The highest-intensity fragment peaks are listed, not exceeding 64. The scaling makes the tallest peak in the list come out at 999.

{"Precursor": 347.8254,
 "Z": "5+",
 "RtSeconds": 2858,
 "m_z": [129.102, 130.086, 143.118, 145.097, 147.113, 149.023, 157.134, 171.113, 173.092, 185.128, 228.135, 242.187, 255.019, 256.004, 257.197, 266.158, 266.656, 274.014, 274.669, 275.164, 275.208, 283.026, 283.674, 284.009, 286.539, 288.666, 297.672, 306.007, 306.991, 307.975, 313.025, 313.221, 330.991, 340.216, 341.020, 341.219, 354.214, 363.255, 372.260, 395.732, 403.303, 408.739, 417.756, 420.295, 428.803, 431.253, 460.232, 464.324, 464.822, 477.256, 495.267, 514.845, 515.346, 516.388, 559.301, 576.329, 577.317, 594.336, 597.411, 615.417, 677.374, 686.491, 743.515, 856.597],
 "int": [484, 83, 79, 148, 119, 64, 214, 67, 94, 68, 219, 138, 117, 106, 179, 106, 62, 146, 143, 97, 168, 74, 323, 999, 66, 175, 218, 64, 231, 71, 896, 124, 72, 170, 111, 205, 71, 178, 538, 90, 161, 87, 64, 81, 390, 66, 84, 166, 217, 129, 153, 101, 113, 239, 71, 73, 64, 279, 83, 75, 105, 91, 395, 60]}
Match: KHGATVLTALGGILKKK [99%]
Precursor error: +1.5 ppm
Matched intensity: 46%
From protein: Myoglobin (MB, P02144)
Residues: 64-80
Species: Homo sapiens
Residues the ladder does not order: K1-H2, G3-T5, G12-I13
Interpreted peaks:
mz,ion
129.102,y1-H2O
130.086,y1-NH3
147.113,y1
228.135,internal-LGG
257.197,y2-H2O
266.158,b2
275.208,y2
288.666,b6-H2O^2
297.672,b6^2
341.219,internal-LGGI
354.214,b7^2
372.260,y7^2
395.732,b8-H2O^2
403.303,y3
428.803,y8^2
431.253,b9-H2O^2
464.324,y9^2
477.256,b5-H2O
495.267,b5
514.845,y10^2
515.346,y10^2+i
516.388,y4
576.329,b6-H2O
594.336,b6
686.491,y6
743.515,y7
856.597,y8

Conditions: The origin of the sample is Homo sapiens. Proteolytic enzyme: trypsin. Ion dissociation was performed by HCD.